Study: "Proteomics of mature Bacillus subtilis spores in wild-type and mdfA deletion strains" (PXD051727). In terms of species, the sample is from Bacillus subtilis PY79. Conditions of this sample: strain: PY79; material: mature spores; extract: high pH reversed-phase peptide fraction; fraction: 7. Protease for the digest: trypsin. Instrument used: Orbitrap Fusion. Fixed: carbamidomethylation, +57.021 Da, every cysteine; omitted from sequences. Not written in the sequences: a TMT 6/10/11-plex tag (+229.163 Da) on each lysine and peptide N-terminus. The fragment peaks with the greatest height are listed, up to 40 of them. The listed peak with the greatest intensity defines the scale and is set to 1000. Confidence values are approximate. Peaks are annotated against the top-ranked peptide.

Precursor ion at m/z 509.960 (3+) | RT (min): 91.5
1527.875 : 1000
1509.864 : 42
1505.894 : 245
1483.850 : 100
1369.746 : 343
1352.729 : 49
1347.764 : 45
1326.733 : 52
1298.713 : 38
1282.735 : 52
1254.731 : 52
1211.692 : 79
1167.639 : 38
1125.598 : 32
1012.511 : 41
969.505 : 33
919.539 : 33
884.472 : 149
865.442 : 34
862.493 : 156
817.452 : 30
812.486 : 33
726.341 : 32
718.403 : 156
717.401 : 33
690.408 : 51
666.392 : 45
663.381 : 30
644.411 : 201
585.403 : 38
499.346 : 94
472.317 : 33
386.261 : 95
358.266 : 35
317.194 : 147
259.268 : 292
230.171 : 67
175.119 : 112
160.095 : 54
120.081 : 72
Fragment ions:
175.119	y1+
317.194	y3+
644.411	y6+
386.261	b2+
499.346	b3+
884.472	b6+
1211.692	b9+
1282.735	b10+
865.442	y8-NH3+
1012.511	y9-NH3+
1125.598	y10-NH3+
358.266	a2+
1254.731	a10+
1527.875	prec+
120.081	imm. F
230.171	cleaved tag
Proposed peptides:
  GVIFTDILTAAR, carrying a sodium ion in place of a proton (+21.982 Da) at an undetermined site (0.90)
Protein match: Iron-sulfur cluster assembly protein SufD (sufD, O32165) | Location: 113-124 | Organism: Bacillus subtilis | Neutral mass: 1526.858 Da